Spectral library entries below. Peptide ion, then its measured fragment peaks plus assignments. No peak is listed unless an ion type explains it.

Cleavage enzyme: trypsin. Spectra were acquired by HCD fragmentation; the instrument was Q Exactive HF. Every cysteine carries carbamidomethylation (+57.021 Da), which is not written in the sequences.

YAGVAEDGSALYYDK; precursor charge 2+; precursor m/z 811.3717
129.102 [51%] [y1-H2O]
130.086 [6%] [y1-NH3]
136.075 [93%] [imm. Y]
147.112 [12%] [y1]
157.097 [10%] [int. GV]
171.112 [3%] [int. VA]
173.092 [5%] [int. AE-CO]
201.087 [10%] [int. AE]
207.112 [64%] [a2]
228.134 [22%] [int. AGV]
235.107 [67%] [b2]
262.139 [21%] [y2]
292.129 [100%] [b3]
299.171 [10%] [int. AGVA]
316.113 [5%] [int. AED]
329.184 [4%] [int. GSAL]
331.123 [4%] [int. DGSA]
363.204 [47%] [a4]
391.197 [11%] [b4]
425.203 [31%] [y3]
442.158 [9%] [int. YYD]
555.242 [7%] [int. LYYD]
588.266 [45%] [y4]
607.272 [5%] [y11-H2O²⁺]
701.350 [19%] [y5]
772.386 [14%] [y6]
859.419 [8%] [y7]
916.439 [36%] [y8]
1031.466 [45%] [y9]
1142.496 [9%] [y10-H2O]
1160.509 [43%] [y10]
1179.532 [3%] [b12-H2O]
1213.534 [4%] [y11-H2O]
1231.546 [94%] [y11]
1330.611 [6%] [y12]
1387.636 [24%] [y13]
1458.668 [5%] [y14]
Estimated confidence: secure